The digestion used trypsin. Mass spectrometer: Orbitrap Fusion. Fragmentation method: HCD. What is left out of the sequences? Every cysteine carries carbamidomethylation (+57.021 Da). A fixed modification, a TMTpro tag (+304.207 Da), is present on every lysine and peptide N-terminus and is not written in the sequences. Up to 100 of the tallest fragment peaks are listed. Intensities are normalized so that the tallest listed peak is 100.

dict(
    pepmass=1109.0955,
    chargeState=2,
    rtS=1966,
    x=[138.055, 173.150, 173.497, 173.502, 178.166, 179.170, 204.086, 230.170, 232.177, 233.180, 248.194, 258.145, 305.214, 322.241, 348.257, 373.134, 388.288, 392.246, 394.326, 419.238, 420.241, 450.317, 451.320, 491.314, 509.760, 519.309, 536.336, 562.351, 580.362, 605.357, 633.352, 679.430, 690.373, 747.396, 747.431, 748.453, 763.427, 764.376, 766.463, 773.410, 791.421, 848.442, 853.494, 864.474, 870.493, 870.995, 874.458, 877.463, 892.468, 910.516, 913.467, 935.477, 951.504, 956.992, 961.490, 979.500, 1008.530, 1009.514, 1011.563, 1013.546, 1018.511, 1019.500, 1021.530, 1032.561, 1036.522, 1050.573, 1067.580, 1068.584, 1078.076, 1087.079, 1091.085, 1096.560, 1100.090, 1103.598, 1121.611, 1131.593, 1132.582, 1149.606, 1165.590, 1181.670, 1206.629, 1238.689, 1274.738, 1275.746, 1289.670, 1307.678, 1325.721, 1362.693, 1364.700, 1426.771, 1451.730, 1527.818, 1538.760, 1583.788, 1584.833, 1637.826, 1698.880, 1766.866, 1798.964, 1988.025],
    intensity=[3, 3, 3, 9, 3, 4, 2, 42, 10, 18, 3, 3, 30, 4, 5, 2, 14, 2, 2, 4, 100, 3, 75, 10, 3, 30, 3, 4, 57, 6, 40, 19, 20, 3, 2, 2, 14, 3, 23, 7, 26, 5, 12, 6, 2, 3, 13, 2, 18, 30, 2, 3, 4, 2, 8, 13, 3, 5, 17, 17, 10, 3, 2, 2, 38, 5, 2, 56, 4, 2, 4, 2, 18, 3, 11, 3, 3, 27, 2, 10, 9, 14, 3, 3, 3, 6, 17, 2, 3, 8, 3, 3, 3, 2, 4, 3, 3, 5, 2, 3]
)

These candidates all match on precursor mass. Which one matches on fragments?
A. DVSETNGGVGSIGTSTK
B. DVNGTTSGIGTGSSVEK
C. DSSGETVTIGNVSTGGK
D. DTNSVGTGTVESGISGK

B fits best. Matches among the b and y ions: 5 for A, 31 for B, 3 for C and 7 for D.

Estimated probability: 99%
Peak identities:
451.320 → y1
580.362 → y2
679.430 → y3
766.463 → y4
853.494 → y5
910.516 → y6
1011.563 → y7
1068.584 → y8
1181.670 → y9
1238.689 → y10
1325.721 → y11
1426.771 → y12
1527.818 → y13
1584.833 → y14
1698.880 → y15
420.241 → b1
519.309 → b2
633.352 → b3
690.373 → b4
791.421 → b5
892.468 → b6
979.500 → b7
1036.522 → b8
1149.606 → b9
1206.629 → b10
1307.678 → b11
1364.700 → b12
1451.730 → b13
1538.760 → b14
1637.826 → b15
1766.866 → b16
562.351 → y2-18
748.453 → y4-18
1050.573 → y8-18
773.410 → b5-18
874.458 → b6-18
961.490 → b7-18
1018.511 → b8-18
1019.500 → b8-17
1131.593 → b9-18
1132.582 → b9-17
1289.670 → b11-18
392.246 → a1
491.314 → a2
605.357 → a3
763.427 → a5
864.474 → a6
951.504 → a7
1008.530 → a8
1121.611 → a9
1100.090 → p-18^2
258.145 → internal-SGI
305.214 → intact tag